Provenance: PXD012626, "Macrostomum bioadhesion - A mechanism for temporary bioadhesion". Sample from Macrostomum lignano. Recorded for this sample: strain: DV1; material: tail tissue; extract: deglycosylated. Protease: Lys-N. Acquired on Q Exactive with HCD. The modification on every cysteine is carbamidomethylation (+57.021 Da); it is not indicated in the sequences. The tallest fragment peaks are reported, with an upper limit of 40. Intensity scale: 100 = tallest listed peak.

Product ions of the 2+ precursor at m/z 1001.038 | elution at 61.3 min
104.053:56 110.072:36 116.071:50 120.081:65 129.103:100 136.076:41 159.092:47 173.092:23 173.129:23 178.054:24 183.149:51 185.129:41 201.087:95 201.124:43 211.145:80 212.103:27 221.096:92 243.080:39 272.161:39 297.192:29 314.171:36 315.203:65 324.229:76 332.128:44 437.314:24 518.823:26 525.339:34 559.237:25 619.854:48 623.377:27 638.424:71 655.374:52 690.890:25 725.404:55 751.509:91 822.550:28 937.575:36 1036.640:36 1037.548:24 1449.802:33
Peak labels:
y2	221.096
b3	315.203
b5	525.339
b6	638.424
b7	751.509
b8	822.550
b9	937.575
b10	1036.640
b10++	518.823
b12++	619.854
b13++	655.374
b14++	690.890
y3-H2O	332.128
b3-H2O	297.192
b15-H2O	1449.802
b15-H2O++	725.404
int AE-CO	173.092
int SL-CO	173.129
int PI-CO	183.149
int IA	185.129
int AE	201.087
int SL	201.124
int PI	211.145
int ASL	272.161
int LAE	314.171
int PII	324.229
int PIII	437.314
int PIIIAD	623.377
immonium M	104.053
Best hit: KSVPIIIADVSDAASLAEMA, 0.99
Molecular formula: C87H149N21O30S
Calculated monoisotopic mass: 2000.0500 Da
Intensity explained: 74%
Bond coverage: 11 of 19
Observed mass: 2000.061 Da
Order not fixed by the main ion series: K1-V3, P4-I5, S11-D12, S15-E18, M19-A20